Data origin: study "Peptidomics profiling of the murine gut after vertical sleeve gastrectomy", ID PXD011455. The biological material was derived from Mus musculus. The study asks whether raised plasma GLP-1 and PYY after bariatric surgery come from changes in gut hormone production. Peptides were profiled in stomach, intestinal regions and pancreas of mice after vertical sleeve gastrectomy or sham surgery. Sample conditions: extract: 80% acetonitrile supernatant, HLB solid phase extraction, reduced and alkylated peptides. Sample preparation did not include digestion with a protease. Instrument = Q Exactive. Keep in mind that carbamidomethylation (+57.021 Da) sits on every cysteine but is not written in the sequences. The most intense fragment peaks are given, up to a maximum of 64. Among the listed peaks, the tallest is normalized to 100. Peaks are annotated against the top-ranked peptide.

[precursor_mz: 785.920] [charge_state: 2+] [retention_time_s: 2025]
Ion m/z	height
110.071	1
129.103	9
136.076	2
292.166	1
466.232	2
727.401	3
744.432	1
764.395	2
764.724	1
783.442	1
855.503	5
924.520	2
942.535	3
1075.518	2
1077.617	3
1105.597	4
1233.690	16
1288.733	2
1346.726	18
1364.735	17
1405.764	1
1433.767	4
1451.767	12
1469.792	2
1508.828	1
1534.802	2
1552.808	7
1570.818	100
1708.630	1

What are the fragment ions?
466.232 is y4; 727.401 is b6; 855.503 is b7; 942.535 is b8; 1105.597 is b9; 1233.690 is b10; 1364.735 is b11; 1451.767 is b12; 924.520 is b8-H2O; 1346.726 is b11-H2O; 1570.818 is prec; 136.076 is imm Y

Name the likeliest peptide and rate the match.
{"[Acetyl]-SIRVTQKSYKMST": "confident, 99%"}

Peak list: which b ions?
b6, b7, b8, b9, b10, b11 and b12.

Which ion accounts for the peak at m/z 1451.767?
mz=1451.767; ion=b12; description=the first 12 residues (SIRVTQKSYKMS), charge 1+